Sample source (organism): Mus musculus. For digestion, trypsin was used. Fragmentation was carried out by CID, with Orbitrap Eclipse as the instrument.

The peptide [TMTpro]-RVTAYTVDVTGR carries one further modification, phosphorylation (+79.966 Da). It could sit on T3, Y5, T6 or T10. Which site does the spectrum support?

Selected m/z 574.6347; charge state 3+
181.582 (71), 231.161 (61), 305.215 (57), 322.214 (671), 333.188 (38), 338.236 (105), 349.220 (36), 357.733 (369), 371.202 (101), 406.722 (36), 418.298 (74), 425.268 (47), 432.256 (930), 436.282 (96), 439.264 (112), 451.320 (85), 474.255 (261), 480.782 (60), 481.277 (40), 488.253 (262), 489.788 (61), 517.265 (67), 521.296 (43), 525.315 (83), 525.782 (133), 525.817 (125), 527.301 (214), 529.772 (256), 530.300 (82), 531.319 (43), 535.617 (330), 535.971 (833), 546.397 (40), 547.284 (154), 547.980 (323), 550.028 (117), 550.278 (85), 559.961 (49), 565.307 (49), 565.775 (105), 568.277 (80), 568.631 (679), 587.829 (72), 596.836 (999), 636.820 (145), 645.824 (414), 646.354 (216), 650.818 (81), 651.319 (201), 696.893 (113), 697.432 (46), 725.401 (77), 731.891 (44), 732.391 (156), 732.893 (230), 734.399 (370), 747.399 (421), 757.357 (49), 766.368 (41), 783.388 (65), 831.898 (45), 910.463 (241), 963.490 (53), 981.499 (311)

The peptide is [TMTpro]-RVT[Phospho]AYTVDVTGR; the site is T3. Putting the modification on T3 matches b3++ at 371.202, y8 at 910.463 and y9 at 981.499; putting it on Y5 does not. Take b5++ at 488.253, y7 at 747.399 and y9 at 981.499: this evidence fits T3 and not T6. With the modification on T3 there is a fit to y4 at 432.256, b8++ at 645.824 and y7 at 747.399; with it on T10 there is not.

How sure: 0.99
Fragment ions: 596.836 is b8-H3PO4++, 432.256 is y4, 568.631 is parent-H2O+++, 322.214 is b3-H3PO4++, 747.399 is y7, 645.824 is b8++, 357.733 is b4-H3PO4++, 981.499 is y9, 488.253 is b5++, 529.772 is b6-H2O++, 910.463 is y8, 646.354 is y6, 547.284 is y5, 636.820 is b8-H2O++, 696.893 is b10-H3PO4++, 439.264 is b5-H3PO4++, 371.202 is b3++, 725.401 is b11-H3PO4++, 489.788 is b6-H3PO4++, 231.161 is b1++, 305.215 is intact tag, 963.490 is y9-H2O, 333.188 is y3, 406.722 is b4++